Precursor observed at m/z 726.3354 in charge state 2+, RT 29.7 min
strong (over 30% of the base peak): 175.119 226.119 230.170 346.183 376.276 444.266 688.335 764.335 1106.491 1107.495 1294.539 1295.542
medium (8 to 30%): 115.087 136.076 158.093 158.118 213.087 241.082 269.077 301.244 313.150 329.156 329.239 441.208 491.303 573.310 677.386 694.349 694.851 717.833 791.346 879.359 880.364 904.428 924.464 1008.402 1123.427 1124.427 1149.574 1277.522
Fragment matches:
y1-NH3 158.093
y1 175.119
tag ion 230.170
a1 301.244
y3-NH3 329.156
b1 329.239
y3 346.183
b2 444.266
b3 573.310
b4 688.335
y7 764.335
b5 791.346
y8 879.359
y8 isotope 880.364
b6 904.428
y9 1008.402
b8 1106.491
b8 isotope 1107.495
y10 1123.427
y10 isotope 1124.427
First choice: [+229.1629]-VDEDCISDNGR
Estimated probability: 0.99
Not ruled out: none
Elemental formula: C54[13C]4H95N16[15N]O24S; Mass error: +0.1 ppm; Intensity explained: 60%; From protein: Uromodulin (Umod, Q91X17); Location: 303-313; Protein's organism: Mus musculus; Neutral mass: 1450.656 Da; Order taken from the database: S7-D8, N9-G10

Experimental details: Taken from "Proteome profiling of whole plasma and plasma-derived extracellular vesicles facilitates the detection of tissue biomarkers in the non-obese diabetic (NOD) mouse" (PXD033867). organism=Mus musculus. Plasma from pre-diabetic NOD mice (a type 1 diabetes model) was profiled as whole depleted plasma and as plasma-derived extracellular vesicle fractions. The aim was to test whether parallel analysis increases proteome depth and helps find tissue-enriched proteins. Sample details: strain: NOD; fraction: HiRIEF fraction 02. Digested with trypsin. Precursors were fragmented using HCD; instrument: Q Exactive HF.